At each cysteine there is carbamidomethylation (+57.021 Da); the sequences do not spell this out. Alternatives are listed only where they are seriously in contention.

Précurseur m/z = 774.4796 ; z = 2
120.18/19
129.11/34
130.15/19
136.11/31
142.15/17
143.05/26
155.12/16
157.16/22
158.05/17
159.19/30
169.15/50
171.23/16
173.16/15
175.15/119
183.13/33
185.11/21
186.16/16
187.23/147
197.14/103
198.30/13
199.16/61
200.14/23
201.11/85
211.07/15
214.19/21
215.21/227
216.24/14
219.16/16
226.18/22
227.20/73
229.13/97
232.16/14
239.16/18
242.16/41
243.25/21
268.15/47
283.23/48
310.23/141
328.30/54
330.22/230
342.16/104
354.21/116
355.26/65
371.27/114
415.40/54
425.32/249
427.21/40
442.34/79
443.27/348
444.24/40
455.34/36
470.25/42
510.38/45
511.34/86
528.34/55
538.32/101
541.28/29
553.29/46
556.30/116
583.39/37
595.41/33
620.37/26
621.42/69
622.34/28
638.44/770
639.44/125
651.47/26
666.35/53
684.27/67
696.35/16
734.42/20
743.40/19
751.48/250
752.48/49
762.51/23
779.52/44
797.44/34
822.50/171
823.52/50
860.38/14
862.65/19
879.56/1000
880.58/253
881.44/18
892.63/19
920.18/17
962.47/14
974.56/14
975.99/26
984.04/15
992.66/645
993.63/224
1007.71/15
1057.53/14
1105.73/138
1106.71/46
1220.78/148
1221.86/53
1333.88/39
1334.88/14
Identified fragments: 157.16 = y1-H2O | 175.15 = y1 | 187.23 = a2 | 197.14 = b2-H2O | 215.21 = b2 | 310.23 = b3-H2O | 328.30 = b3 | 354.21 = y3-NH3 | 371.27 = y3 | 415.40 = a4 | 425.32 = y4-NH3 or b4-H2O | 442.34 = y4 | 443.27 = b4 | 444.24 = b4 isotope | 528.34 = a5 | 538.32 = b5-H2O | 541.28 = y5 | 556.30 = b5 | 620.37 = y6-H2O | 621.42 = y6-NH3 | 622.34 = y6-NH3 isotope | 638.44 = y6 | 639.44 = y6 isotope | 651.47 = b6-H2O | 751.48 = y7 | 752.48 = y7 isotope | 779.52 = b8-H2O | 797.44 = b8 | 822.50 = y8 | 823.52 = y8 isotope | 879.56 = y9 | 880.58 = y9 isotope | 992.66 = y10 | 993.63 = y10 isotope | 1105.73 = y11 | 1106.71 = b11 | 1220.78 = y12 | 1221.86 = y12 isotope | 1333.88 = y13 | 1334.88 = y13 isotope
Call: LTLDILGAIPVAPVR (0.99)
Modifications: none | Molecular formula: C72H126N18O19 | Error: -0.0 ppm | Bond coverage: 12 of 14 | From protein: Thioesterase (MSMEI_3819, I7G3W4) | Protein positions: 60-74 | Protein's organism: Mycolicibacterium smegmatis | Stretches of unproven order: L1-T2, P13-V14

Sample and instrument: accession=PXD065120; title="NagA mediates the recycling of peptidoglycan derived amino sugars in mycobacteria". The sample analysed here came from Mycolicibacterium smegmatis. Sample details: material: whole cells; medium: Middlebrook 7H9; time: mid-exponential phase (OD600 0.8); genotype: wild type. Digestion of the proteins employed trypsin. Instrument = Orbitrap Fusion. MS2 resolution: low (0.5 m/z tolerance).